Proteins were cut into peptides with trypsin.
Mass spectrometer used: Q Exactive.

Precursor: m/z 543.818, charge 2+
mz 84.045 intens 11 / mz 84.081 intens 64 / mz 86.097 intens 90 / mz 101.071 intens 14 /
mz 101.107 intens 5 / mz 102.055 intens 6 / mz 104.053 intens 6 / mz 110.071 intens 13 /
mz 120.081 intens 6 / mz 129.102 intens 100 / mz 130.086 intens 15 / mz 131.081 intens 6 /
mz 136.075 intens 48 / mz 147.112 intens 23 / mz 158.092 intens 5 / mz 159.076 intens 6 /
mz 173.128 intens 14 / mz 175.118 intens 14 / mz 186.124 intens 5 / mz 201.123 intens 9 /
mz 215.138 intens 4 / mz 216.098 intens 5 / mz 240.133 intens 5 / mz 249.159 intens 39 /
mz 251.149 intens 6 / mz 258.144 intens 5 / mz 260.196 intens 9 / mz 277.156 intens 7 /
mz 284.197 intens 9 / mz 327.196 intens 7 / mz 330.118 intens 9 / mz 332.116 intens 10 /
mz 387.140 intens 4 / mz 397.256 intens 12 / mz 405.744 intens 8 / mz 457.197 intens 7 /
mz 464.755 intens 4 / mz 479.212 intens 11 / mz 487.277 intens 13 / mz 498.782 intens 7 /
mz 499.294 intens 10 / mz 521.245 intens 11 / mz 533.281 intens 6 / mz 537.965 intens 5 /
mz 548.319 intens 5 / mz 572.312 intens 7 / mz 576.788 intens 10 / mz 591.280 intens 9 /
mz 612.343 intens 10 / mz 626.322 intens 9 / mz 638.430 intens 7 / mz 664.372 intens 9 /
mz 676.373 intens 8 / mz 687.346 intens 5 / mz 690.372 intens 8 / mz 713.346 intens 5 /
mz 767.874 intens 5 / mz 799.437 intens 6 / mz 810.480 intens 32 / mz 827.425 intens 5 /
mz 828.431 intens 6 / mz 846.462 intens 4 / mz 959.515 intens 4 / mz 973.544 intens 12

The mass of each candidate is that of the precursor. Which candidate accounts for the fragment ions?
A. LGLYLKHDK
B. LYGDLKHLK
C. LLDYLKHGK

Option B: LYGDLKHLK.

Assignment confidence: very strong
Fragment assignments:
129.102 → y1-18
86.097 → immonium L/I
84.081 → immonium K-17
136.075 → immonium Y
249.159 → a2
810.480 → y7
147.112 → y1
130.086 → y1-17
110.071 → immonium H
487.277 → y8^2+
973.544 → y8
397.256 → y3
260.196 → y2
405.744 → y7^2+
690.372 → b6
277.156 → b2
638.430 → y5
251.149 → internal HL
101.107 → immonium K